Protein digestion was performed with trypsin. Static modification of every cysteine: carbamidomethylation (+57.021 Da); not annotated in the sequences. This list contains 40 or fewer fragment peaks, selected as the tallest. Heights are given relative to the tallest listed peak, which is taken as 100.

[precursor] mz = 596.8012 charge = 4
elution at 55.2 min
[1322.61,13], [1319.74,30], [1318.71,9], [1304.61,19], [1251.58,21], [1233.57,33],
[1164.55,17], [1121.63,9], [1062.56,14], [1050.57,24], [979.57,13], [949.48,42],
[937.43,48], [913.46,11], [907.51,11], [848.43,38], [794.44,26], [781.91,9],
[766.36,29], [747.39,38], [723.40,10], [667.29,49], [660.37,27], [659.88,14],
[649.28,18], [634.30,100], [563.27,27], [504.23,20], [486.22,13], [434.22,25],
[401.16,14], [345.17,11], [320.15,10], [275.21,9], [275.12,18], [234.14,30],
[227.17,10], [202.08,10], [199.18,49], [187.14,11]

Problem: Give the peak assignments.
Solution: 234.14: y2; 434.22: y4; 563.27: y5; 634.30: y6; 747.39: y7; 848.43: y8; 949.48: y9; 1062.56: y10; 275.12: b2; 504.23: b4; 667.29: b5; 766.36: b6; 937.43: b8; 1164.55: b10; 1251.58: b11; 1322.61: b12; 345.17: y3-H2O; 486.22: b4-H2O; 649.28: b5-H2O; 1233.57: b11-H2O; 1304.61: b12-H2O; 202.08: int(NS); 401.16: int(AEAE)

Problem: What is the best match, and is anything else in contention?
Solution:
- HHQTYVNGLNSALTTIAEAESK (confidence 99%)

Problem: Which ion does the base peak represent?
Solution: Identity of m/z 634.30: y6 - the last 6 residues (AEAESK), charge 1+.